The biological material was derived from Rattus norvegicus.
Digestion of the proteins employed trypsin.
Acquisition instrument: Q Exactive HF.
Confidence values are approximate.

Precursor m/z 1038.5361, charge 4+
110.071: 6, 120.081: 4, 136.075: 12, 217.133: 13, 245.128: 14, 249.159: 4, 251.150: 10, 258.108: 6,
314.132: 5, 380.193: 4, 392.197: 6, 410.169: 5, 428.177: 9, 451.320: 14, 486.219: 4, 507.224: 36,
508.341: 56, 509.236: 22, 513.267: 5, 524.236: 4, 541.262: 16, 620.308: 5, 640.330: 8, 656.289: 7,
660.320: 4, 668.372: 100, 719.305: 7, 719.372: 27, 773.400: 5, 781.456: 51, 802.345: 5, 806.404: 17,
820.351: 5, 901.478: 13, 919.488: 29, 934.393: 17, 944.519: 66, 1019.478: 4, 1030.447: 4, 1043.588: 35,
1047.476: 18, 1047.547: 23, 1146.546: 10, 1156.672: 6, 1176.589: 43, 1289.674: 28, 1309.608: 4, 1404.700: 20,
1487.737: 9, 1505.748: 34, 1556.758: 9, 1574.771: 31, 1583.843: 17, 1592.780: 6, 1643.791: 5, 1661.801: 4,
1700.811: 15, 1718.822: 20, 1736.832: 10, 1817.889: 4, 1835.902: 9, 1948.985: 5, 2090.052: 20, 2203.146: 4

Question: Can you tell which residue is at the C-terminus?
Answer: Lysine, i.e. K.

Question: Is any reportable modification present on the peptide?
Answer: Yes: carbamidomethylation on C32 and a TMTpro tag on K34.

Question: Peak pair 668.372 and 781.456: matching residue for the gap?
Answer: Here the gap is 113.084, a match for leucine or isoleucine (L/I) with its residue mass of 113.084.

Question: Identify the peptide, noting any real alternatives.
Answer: HLEEPLSLQELDTSSGVLLPFFDPDTNIVYLC[Carbamidomethyl]GK[TMTpro]
Match probability: 0.99

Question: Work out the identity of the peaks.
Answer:
| m/z | ion |
|---|---|
| 451.32 | y_1 |
| 508.34 | y_2 |
| 668.37 | y_3 |
| 781.46 | y_4 |
| 944.52 | y_5 |
| 1043.59 | y_6 |
| 1156.67 | y_7 |
| 1583.84 | y_11 |
| 2090.05 | y_15 |
| 2203.15 | y_16 |
| 251.15 | b_2 |
| 380.19 | b_3 |
| 509.24 | b_4 |
| 719.37 | b_6 |
| 806.40 | b_7 |
| 919.49 | b_8 |
| 1047.55 | b_9 |
| 1176.59 | b_10 |
| 1289.67 | b_11 |
| 1404.70 | b_12 |
| 1505.75 | b_13 |
| 1592.78 | b_14 |
| 1736.83 | b_16 |
| 1835.90 | b_17 |
| 1948.99 | b_18 |
| 901.48 | b_8-H2O |
| 1487.74 | b_13-H2O |
| 1574.77 | b_14-H2O |
| 1661.80 | b_15-H2O |
| 1718.82 | b_16-H2O |
| 1817.89 | b_17-H2O |
| 217.13 | int PF-CO |
| 245.13 | int PF |
| 258.11 | int QE |
| 314.13 | int PDT |
| 392.20 | int PFF |
| 410.17 | int FFD |
| 428.18 | int PDTN |
| 486.22 | int QELD |
| 507.22 | int PFFD |
| 541.26 | int PDTNI |
| 640.33 | int PDTNIV |
| 719.31 | int PFFDPD |
| 110.07 | H immonium |
| 120.08 | F immonium |
| 136.08 | Y immonium |

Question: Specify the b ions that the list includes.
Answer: b2, b3, b4, b6, b7, b8, b9, b10, b11, b12, b13, b14, b16, b17 and b18.